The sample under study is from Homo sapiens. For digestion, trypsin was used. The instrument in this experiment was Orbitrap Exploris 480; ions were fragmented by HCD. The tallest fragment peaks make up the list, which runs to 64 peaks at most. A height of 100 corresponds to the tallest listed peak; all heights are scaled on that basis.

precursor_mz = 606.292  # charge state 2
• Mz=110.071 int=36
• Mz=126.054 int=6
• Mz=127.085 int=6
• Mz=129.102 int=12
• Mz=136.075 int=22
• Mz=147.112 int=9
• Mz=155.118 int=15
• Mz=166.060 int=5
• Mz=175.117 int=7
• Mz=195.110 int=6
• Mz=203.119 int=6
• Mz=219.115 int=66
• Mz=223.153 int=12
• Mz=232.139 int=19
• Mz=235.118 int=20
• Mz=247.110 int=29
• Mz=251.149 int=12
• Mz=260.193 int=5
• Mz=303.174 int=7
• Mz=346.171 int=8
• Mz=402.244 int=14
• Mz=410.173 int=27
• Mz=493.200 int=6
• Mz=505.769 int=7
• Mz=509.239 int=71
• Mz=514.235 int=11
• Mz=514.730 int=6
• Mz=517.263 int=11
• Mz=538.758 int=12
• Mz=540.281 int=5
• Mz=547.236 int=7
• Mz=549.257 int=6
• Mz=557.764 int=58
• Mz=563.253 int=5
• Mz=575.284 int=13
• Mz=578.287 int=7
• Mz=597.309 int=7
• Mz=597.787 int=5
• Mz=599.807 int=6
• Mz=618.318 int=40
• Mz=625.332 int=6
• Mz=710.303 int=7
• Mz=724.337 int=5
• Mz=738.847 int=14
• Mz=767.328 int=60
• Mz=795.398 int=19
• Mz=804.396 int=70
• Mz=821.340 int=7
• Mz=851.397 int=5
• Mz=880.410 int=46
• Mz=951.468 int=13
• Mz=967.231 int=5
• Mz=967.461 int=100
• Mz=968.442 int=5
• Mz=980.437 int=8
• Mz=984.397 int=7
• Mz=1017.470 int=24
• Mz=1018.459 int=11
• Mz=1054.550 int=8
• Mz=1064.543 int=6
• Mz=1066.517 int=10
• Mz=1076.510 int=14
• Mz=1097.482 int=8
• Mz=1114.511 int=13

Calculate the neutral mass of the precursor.
By the relation M = (m/z − 1.00728) × 2, M is 1210.569 Da.

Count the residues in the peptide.
11 residues.

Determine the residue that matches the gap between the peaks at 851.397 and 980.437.
Subtraction gives 129.040, which matches the residue mass of glutamate (E) (129.043).

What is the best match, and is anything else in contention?
PPHLGYGEEGR
P(correct): 0.99
Alternatives: none

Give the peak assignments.
y1 175.117, y2 232.139, y5 547.236, y6 710.303, y7 767.328, y8 880.410, y9 1017.470, y9++ 509.239, y10 1114.511, y10++ 557.764, b2 195.110, b8 851.397, b9 980.437, y10-NH3 1097.482, y10-NH3++ 549.257, imm. H 110.071, imm. Y 136.075

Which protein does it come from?
Peptidyl-prolyl cis-trans isomerase FKBP9 (FKBP9, O95302), residues 336 to 346.

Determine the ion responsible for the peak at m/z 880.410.
The ion at m/z 880.410 is y8, corresponding to the last 8 residues (LGYGEEGR), charge 1+.